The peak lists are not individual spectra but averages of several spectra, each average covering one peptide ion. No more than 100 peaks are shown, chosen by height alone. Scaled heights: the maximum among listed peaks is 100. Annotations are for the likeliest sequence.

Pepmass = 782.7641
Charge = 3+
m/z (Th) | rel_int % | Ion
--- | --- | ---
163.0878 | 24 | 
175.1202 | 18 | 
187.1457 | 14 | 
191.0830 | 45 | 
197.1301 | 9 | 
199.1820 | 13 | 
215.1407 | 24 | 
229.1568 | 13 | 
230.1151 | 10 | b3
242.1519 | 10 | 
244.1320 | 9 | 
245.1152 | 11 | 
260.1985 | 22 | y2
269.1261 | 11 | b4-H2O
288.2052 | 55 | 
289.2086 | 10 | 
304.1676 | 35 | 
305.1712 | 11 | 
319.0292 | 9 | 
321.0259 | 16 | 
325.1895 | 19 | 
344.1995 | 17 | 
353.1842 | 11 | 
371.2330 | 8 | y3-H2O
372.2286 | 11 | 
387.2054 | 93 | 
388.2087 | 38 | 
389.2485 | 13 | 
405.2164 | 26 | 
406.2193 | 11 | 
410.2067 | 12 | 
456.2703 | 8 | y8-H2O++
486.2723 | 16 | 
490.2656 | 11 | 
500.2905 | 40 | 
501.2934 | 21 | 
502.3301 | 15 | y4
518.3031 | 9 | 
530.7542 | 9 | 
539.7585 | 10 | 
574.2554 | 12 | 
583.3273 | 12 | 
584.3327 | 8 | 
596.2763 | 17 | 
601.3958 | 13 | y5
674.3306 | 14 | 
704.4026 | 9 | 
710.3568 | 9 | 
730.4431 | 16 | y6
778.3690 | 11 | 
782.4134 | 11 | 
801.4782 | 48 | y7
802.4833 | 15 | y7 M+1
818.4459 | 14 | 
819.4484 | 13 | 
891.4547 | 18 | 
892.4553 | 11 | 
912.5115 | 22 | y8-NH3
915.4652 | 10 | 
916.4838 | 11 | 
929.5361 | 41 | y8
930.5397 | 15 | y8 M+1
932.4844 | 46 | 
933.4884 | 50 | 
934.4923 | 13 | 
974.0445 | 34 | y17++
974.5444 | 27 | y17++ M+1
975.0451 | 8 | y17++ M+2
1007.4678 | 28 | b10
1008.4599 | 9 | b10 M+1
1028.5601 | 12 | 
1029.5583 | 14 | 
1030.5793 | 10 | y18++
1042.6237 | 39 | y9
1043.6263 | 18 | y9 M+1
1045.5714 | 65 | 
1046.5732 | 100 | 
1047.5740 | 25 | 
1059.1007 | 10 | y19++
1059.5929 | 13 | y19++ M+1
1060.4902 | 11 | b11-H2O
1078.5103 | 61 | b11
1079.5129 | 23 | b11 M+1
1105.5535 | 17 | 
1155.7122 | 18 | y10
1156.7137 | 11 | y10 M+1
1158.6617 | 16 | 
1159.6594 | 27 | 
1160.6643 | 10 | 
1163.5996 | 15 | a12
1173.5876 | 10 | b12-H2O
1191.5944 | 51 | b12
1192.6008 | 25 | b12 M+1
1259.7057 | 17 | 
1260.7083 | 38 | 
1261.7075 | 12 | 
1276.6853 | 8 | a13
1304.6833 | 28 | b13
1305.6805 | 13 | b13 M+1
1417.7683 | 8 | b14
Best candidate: AGTGIDELLDAILLQAEVLELK and a sodium ion in place of a proton (+21.982 Da), position not fixed by the fragments
Confidence in the match: 99%
Not ruled out: n/a
Organism: Escherichia coli

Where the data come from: This one is from Escherichia coli. Fragmentation technique: HCD.